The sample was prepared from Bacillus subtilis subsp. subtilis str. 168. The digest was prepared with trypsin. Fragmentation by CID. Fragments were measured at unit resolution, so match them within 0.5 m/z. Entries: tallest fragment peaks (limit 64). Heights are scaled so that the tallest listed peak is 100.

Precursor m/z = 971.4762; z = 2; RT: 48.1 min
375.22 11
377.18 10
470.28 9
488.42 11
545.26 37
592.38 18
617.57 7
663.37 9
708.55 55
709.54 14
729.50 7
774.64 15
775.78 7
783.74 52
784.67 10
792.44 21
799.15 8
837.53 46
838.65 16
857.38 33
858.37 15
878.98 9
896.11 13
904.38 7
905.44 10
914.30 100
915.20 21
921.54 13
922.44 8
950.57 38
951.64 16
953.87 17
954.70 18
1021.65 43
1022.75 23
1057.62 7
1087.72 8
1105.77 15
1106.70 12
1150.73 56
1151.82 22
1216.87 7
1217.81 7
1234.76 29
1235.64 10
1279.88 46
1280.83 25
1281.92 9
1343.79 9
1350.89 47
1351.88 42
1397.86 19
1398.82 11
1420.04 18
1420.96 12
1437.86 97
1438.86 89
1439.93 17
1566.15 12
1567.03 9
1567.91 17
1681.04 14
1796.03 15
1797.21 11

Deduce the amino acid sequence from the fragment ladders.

Taking the precursor at m/z 971.4762 with its charge of 2+, we get a neutral mass of 1940.938 Da.

Reading the y ions from the C-terminus, with water plus a proton (19.018) as the start:
y? 375.22: +356.20 = residues left unassigned
y? 488.42: +113.20 = L/I
y? 545.26: +56.84 = G
y? 708.55: +163.29 = Y
y? 837.53: +128.98 = E
y? 950.57: +113.04 = L/I
y? 1021.65: +71.08 = A
y? 1150.73: +129.08 = E
y? 1279.88: +129.15 = E
y? 1350.89: +71.01 = A
y? 1437.86: +86.97 = S
Interval from the last y ion to the full peptide (MH+): 504.09 = residues left unassigned

We read the b series from the N-terminus, starting from a proton (1.007):
b? 377.18: +376.17 = residues left unassigned
b? 592.38: +215.20 = a gap (could be K/Q + S, or N + T, in either order)
b? 663.37: +70.99 = A
b? 792.44: +129.07 = E
b? 921.54: +129.10 = E
b? 1105.77: +184.23 = a gap (could be A + L/I, or P + S, in either order)
b? 1234.76: +128.99 = E
b? 1397.86: +163.10 = Y
b? 1567.91: +170.05 = a gap (could be A + V, or G + L/I, in either order)
b? 1681.04: +113.13 = L/I
b? 1796.03: +114.99 = D
From the last b ion to the whole peptide (MH+ - H2O): 127.90 = K/Q

The complement of y 1437.86 lies 127.91 from b 377.18: K/Q

What the steps support is [376.17](K/Q)SAEEALEYGLLD(K/Q); they leave the rest open. L stands for leucine or isoleucine, which have the same mass.

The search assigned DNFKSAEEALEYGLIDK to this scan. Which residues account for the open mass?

- DNF: calculated 376.138, observed 376.17
Total: 1940.937 Da calculated, 1940.938 Da from the precursor.

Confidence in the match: almost certain, 99%
Peaks accounted for: 375.22 y3; 377.18 b3; 488.42 y4; 545.26 y5; 592.38 b5; 663.37 b6; 708.55 y6; 709.54 y6 M+1; 774.64 y14-H2O^2 or b7-H2O; 783.74 y14^2; 792.44 b7; 837.53 y7; 838.65 y7 M+1; 857.38 y15^2; 904.38 b8-NH3; 914.30 y16^2; 921.54 b8; 922.44 b8 M+1; 950.57 y8; 951.64 y8 M+1; 1021.65 y9; 1022.75 y9 M+1; 1087.72 b10-H2O; 1105.77 b10; 1106.70 b10 M+1; 1150.73 y10; 1151.82 y10 M+1; 1216.87 b11-H2O; 1217.81 b11-NH3; 1234.76 b11; 1235.64 b11 M+1; 1279.88 y11; 1280.83 y11 M+1; 1350.89 y12; 1351.88 y12 M+1; 1397.86 b12; 1398.82 b12 M+1; 1437.86 y13; 1438.86 y13 M+1; 1567.91 b14; 1681.04 b15; 1796.03 b16; 1797.21 b16 M+1